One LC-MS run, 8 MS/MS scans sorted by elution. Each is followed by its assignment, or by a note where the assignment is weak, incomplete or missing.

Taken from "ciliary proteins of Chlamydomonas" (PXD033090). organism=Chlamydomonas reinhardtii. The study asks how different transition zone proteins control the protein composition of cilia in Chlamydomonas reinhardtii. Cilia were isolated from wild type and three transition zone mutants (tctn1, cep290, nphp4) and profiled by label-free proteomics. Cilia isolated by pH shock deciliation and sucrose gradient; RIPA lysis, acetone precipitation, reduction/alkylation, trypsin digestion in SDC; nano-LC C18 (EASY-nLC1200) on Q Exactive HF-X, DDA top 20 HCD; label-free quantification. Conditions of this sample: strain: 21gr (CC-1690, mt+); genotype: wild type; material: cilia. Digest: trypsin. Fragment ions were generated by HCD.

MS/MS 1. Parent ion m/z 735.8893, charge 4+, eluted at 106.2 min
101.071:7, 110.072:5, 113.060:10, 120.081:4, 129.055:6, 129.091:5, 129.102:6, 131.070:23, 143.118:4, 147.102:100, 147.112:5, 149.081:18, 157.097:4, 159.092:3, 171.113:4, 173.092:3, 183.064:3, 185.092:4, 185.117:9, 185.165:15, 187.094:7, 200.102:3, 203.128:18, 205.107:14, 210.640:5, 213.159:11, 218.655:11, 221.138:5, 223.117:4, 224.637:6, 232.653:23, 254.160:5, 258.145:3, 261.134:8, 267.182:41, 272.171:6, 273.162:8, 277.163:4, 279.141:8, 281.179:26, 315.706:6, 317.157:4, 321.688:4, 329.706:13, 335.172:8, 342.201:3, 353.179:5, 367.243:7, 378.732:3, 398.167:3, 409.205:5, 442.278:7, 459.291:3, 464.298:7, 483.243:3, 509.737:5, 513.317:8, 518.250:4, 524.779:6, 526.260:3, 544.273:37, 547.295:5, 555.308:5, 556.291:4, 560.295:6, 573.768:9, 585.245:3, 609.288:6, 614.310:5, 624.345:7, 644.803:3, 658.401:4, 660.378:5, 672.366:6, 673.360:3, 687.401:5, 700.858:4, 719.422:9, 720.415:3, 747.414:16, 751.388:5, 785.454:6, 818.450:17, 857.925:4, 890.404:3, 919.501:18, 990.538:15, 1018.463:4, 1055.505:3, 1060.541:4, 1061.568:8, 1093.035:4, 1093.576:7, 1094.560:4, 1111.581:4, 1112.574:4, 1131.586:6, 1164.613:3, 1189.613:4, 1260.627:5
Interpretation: IPRPPPPPDGSIDVTADNSNILKPGNEK picked at isotope +2 - about even, 50%; or IPRPPPPPDGSIDVTADNSN[Deamidated]ILKPGNEK picked at isotope +1 - less likely, 20%; or IPRPPPPPDGSIDVTADN[Deamidated]SNILKPGNEK picked at isotope +1 - less likely, 20%
Either deamidation, or the instrument picked a heavier isotope.
Peak identities (first sequence): 129.10 = y1-H2O, 147.11 = y1, 232.65 = b4++, 258.15 = y2-H2O, 272.17 = b5-H2O++, 281.18 = b5++, 329.71 = b6++, 367.24 = b3, 398.17 = int. PGNE, 464.30 = b4, 526.26 = y5-H2O, 544.27 = y5, 547.30 = b11-H2O++, 556.29 = b11++, 658.40 = b6, 672.37 = y6, 785.45 = y7, 857.93 = y16++, 1093.58 = b11-H2O, 1094.56 = b11-NH3, 1111.58 = b11, 1189.61 = y23++

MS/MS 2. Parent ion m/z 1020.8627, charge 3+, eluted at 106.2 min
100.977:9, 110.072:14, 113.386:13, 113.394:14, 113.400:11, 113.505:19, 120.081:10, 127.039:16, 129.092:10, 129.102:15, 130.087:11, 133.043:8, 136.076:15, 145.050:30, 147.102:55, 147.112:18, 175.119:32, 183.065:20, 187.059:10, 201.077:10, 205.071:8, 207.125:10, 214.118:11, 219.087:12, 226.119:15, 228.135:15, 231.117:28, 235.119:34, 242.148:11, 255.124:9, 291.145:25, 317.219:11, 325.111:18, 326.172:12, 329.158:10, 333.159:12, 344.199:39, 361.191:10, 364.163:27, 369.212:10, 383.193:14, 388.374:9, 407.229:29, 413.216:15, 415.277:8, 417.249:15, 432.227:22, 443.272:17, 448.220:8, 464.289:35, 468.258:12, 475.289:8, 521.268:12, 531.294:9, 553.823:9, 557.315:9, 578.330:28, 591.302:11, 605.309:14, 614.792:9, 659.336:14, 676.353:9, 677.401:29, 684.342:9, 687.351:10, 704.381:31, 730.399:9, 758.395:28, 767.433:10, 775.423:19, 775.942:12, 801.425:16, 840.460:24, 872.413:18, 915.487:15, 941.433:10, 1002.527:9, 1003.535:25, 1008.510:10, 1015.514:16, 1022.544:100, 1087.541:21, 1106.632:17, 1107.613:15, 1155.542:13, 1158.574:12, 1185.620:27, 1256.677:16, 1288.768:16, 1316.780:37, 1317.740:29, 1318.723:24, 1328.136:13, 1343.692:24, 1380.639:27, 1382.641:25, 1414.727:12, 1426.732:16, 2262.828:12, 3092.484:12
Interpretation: RPVPAIAAATGTPLPHEPQPGDTTYNPYK picked at isotope +1 - highly likely, 90%
Peak identities: 110.07 = imm. H, 129.10 = y1-H2O, 130.09 = y1-NH3, 136.08 = imm. Y, 147.11 = y1, 407.23 = y3, 521.27 = y4, 553.82 = b12++, 684.34 = y5, 767.43 = b16-NH3++, 775.94 = b16++, 840.46 = b17++, 872.41 = y15++, 1106.63 = b12, 1155.54 = y10, 1288.77 = a14, 1316.78 = b14, 1380.64 = y12

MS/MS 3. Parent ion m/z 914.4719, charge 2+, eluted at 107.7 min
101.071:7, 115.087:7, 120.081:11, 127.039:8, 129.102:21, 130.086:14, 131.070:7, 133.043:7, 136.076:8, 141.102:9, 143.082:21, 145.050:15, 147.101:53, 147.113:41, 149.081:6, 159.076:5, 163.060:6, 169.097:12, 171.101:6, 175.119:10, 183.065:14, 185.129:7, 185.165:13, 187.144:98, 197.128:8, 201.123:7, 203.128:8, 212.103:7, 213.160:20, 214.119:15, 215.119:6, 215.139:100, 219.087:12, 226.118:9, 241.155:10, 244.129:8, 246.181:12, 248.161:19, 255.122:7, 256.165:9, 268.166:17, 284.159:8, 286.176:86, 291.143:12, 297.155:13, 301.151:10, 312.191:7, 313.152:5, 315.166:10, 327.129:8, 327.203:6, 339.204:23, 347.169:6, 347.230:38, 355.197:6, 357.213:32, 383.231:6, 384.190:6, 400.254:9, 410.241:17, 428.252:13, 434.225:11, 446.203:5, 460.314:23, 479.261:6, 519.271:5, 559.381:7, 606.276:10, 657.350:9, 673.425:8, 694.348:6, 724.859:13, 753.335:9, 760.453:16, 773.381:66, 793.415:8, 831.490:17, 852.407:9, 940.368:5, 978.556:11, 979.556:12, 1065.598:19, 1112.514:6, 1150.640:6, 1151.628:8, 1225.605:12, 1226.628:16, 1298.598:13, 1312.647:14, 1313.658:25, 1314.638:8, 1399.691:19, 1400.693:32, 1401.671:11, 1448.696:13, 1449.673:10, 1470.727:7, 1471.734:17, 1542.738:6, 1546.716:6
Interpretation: TLAAASSC[Carbamidomethyl]SFASNVITVK picked at isotope +1 - almost certain, 99%
Peak identities: 115.09 = int. AA-CO, 120.08 = imm. F, 129.10 = y1-H2O, 130.09 = y1-NH3, 133.04 = imm. C(cam), 143.08 = int. AA, 147.11 = y1, 159.08 = int. AS, 185.13 = int. LA, 185.17 = int. VI-CO, 187.14 = a2, 197.13 = b2-H2O, 201.12 = int. TV, 213.16 = int. VI, 214.12 = int. NV, 215.12 = int. NV 13C, 215.14 = b2, 246.18 = y2, 256.17 = int. LAA, 268.17 = b3-H2O, 286.18 = b3, 301.15 = int. SNV, 327.20 = int. NVI, 339.20 = b4-H2O, 347.23 = y3, 357.21 = b4, 400.25 = a5, 410.24 = b5-H2O, 428.25 = b5, 460.31 = y4, 559.38 = y5, 673.43 = y6, 760.45 = y7, 831.49 = y8, 978.56 = y9, 979.56 = y9 13C, 1065.60 = y10, 1312.65 = y12, 1313.66 = y12 13C, 1399.69 = y13, 1400.69 = y13 13C, 1470.73 = y14, 1471.73 = y14 13C

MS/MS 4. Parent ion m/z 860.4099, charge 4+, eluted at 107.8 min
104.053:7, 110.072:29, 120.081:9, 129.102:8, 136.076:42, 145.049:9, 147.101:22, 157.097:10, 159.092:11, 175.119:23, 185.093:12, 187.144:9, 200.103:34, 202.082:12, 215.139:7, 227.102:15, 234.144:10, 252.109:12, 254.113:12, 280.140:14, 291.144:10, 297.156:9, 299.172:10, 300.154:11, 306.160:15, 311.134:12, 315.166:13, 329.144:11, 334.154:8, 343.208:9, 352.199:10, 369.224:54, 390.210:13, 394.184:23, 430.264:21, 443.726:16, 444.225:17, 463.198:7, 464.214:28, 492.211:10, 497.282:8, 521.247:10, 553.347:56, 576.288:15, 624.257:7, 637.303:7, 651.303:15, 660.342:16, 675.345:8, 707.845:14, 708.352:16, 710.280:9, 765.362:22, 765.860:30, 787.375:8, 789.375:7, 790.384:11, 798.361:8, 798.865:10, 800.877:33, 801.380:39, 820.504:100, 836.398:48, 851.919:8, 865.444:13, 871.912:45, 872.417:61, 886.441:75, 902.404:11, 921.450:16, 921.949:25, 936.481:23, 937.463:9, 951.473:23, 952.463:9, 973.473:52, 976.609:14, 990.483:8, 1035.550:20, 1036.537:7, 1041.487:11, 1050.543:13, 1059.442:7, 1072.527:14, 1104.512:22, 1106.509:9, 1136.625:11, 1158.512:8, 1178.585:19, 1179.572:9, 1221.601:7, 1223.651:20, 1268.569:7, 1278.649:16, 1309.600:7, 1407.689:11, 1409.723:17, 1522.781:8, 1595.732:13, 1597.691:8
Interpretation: AAHNPEAVHNPYIDAAAVPSSGYMSPEYQPPR picked at isotope +2 - almost certain, 99%
Peak identities: 104.05 = imm. M, 110.07 = imm. H, 136.08 = imm. Y, 175.12 = y1, 280.14 = b3, 300.15 = int. EAV, 329.14 = int. DAAA, 352.20 = y3-NH3, 369.22 = y3, 394.18 = b4, 443.73 = y7++, 444.23 = y7++ 13C, 492.21 = int. PSSGY, 497.28 = y4, 521.25 = b10++, 651.30 = b12++, 660.34 = y5, 707.85 = b13++, 708.35 = b13++ 13C, 765.36 = b14++, 765.86 = b14++ 13C, 790.38 = b8, 798.36 = y14++, 798.87 = y14++ 13C, 800.88 = b15++, 801.38 = b15++ 13C, 836.40 = b16++, 871.91 = b17++, 872.42 = b17++ 13C, 886.44 = y7, 921.45 = b18++, 921.95 = b18++ 13C, 973.47 = y8, 1041.49 = b10, 1104.51 = y9

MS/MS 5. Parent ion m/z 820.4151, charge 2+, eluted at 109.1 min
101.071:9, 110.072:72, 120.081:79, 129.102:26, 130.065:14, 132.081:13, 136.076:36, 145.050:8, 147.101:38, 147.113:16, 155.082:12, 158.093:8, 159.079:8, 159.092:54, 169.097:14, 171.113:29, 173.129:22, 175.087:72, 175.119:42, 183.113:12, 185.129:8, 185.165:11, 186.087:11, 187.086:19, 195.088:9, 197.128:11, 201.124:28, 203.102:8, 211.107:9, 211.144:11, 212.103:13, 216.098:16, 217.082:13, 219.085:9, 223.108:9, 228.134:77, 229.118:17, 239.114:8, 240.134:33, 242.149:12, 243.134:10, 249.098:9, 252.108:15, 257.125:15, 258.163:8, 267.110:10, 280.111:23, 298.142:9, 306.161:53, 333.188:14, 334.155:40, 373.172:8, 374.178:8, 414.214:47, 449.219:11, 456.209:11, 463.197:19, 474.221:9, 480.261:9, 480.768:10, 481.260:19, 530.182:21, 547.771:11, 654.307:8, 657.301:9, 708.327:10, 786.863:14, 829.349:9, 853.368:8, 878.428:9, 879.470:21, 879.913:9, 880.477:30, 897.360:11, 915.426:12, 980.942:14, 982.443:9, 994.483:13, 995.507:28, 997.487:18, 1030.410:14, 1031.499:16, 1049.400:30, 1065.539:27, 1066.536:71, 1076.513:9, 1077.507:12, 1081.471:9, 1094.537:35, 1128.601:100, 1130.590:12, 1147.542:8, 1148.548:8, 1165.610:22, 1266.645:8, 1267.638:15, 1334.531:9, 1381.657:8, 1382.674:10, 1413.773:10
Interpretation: GSLDTVADANTIFASR picked at isotope +2 - highly likely, 90%
Peak identities: 120.08 = imm. F, 158.09 = y1-NH3, 175.12 = y1, 240.13 = b3-H2O, 333.19 = y3, 373.17 = b4, 456.21 = b5-H2O, 474.22 = b5, 480.26 = y4, 879.47 = y8, 880.48 = y8 13C, 994.48 = y9, 1065.54 = y10, 1066.54 = y10 13C

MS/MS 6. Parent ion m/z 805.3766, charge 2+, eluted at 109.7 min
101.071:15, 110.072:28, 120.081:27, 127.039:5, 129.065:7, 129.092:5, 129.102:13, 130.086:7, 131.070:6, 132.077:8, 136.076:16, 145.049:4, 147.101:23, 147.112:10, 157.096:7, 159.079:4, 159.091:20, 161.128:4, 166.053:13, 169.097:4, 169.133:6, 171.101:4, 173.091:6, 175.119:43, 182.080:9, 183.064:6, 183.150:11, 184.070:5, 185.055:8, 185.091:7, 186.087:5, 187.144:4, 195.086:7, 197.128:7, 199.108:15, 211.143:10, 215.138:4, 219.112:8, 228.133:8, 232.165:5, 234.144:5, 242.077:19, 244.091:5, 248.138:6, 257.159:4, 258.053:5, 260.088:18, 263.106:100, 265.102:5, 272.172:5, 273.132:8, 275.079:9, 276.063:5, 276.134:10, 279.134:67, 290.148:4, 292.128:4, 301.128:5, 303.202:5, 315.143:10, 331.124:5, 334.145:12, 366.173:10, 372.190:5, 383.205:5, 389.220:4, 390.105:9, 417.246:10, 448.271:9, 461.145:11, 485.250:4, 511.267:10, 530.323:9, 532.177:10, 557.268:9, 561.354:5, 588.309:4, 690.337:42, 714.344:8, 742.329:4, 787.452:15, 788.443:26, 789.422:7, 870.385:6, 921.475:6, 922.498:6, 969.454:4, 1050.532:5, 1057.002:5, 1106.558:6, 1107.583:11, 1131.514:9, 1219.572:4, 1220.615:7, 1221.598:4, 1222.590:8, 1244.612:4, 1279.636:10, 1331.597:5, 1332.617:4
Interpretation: GHMGPVYQVQFSPY - about even, 60%
Peak identities: 101.07 = imm. Q, 110.07 = imm. H, 120.08 = imm. F, 136.08 = imm. Y, 182.08 = y1, 195.09 = b2, 279.13 = y2, 742.33 = b7, 870.39 = b8, 969.45 = b9, 1331.60 = b12

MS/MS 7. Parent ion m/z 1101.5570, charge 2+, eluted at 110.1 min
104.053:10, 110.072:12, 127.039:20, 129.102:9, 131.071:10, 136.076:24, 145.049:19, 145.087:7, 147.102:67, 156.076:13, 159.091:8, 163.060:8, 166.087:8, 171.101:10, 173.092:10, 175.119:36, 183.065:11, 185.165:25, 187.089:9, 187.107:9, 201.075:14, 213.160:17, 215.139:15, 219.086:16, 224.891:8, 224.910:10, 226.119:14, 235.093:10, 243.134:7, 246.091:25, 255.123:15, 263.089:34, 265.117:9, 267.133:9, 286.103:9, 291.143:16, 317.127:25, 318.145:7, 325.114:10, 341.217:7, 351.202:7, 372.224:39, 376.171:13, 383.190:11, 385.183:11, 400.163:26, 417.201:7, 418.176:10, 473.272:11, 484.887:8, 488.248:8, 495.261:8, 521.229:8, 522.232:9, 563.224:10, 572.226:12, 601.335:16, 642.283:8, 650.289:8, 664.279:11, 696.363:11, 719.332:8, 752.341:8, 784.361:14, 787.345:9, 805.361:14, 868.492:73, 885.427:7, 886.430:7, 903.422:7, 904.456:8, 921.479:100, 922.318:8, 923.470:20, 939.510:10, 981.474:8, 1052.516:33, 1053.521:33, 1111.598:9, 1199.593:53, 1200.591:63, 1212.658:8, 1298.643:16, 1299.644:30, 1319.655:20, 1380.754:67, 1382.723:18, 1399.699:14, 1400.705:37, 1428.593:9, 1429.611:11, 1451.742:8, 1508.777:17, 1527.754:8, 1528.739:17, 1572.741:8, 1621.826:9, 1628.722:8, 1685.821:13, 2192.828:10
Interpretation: LVSSEGTQTVFMPQSGYTIR picked at isotope +1 - almost certain, 99%
Peak identities: 104.05 = imm. M, 136.08 = imm. Y, 175.12 = y1, 185.17 = a2, 213.16 = b2, 372.22 = y3-NH3, 696.36 = y6, 885.43 = b9-H2O, 886.43 = b9-NH3, 904.46 = y8-NH3, 921.48 = y8, 1052.52 = y9, 1053.52 = y9 13C, 1199.59 = y10, 1200.59 = y10 13C, 1298.64 = y11, 1299.64 = y11 13C, 1399.70 = y12, 1400.71 = y12 13C, 1527.75 = y13, 1685.82 = y15

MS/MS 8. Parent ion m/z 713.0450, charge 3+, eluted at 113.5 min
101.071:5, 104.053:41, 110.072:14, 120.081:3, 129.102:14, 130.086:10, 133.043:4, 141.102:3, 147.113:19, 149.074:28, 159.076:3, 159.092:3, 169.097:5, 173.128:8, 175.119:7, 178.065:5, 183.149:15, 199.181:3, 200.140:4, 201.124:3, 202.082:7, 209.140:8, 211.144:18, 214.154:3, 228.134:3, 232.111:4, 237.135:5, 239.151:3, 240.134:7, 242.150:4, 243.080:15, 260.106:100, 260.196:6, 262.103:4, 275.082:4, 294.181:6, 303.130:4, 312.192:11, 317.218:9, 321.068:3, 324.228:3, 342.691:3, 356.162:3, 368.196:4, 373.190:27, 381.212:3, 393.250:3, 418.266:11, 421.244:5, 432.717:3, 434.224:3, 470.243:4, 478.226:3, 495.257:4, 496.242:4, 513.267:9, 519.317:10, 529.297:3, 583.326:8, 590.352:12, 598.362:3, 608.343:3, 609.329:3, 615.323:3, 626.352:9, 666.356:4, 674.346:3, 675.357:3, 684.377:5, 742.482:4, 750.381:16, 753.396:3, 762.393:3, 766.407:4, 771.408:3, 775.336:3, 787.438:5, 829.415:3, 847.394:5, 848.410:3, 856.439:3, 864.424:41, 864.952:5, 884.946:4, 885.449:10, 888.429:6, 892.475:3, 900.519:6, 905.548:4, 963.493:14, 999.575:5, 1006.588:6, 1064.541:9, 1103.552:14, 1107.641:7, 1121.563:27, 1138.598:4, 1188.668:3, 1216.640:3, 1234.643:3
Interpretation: MQLP[Oxidation]LTSNLGTVNC[Carbamidomethyl]ATTGIK picked at isotope +2 - highly likely, 90%
Peak identities: 101.07 = imm. Q, 104.05 = imm. M, 129.10 = y1-H2O, 130.09 = y1-NH3, 133.04 = imm. C(cam), 147.11 = y1, 159.08 = int. GT, 200.14 = int. NL-CO, 201.12 = y4-NH3++, 202.08 = int. SN, 214.15 = int. QL-CO, 228.13 = int. NL, 232.11 = a2, 242.15 = int. QL, 243.08 = b2-NH3, 260.11 = b2, 260.20 = y2, 275.08 = int. NC[Carbamidomethyl], 303.13 = int. TSN, 317.22 = y3, 356.16 = b3-NH3, 373.19 = b3, 418.27 = y4, 432.72 = y8++, 519.32 = y5, 590.35 = y6, 750.38 = y7, 847.39 = y8-NH3, 864.42 = y8, 963.49 = y9, 1064.54 = y10, 1103.55 = y11-H2O, 1121.56 = y11, 1216.64 = y12-H2O, 1234.64 = y12